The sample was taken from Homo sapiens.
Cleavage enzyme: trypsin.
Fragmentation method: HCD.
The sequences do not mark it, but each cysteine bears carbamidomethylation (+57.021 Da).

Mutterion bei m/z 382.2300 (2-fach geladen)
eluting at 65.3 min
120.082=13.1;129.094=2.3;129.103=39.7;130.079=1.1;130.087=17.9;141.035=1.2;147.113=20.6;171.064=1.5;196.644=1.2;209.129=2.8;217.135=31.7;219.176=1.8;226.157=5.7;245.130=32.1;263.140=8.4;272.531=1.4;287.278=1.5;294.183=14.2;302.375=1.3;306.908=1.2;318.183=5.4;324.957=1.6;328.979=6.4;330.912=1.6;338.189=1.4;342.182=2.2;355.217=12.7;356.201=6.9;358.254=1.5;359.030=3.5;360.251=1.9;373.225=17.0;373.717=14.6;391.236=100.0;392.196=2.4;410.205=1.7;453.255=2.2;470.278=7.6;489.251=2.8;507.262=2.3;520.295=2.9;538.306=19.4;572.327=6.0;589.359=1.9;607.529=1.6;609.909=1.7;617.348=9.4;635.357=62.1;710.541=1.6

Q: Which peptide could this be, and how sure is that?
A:
#1 KPFPFK (99%)

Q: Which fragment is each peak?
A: 391.236 y3, 635.357 y5, 129.103 y1-H2O, 245.130 internal PF, 217.135 internal PF-CO, 147.113 y1, 538.306 y4, 130.087 y1-NH3, 373.225 b3, 373.717 prec-NH3²⁺, 294.183 y2, 120.082 imm(F), 355.217 b3-H2O, 617.348 b5, 470.278 b4, 356.201 b3-NH3, 226.157 b2, 318.183 y5²⁺, 520.295 y4-H2O, 489.251 internal PFPF, 209.129 b2-NH3, 392.196 internal FPF, 342.182 internal PFP, 453.255 b4-NH3

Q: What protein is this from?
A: Protein-arginine deiminase type-1 (PADI1, Q9ULC6), residues 652 to 657.

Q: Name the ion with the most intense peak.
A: Peak at m/z 391.236, assigned y3: the last 3 residues (PFK), charge 1+.

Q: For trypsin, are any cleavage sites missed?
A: Missed cleavages: none.

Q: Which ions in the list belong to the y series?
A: y1, y2, y3, y4 and y5.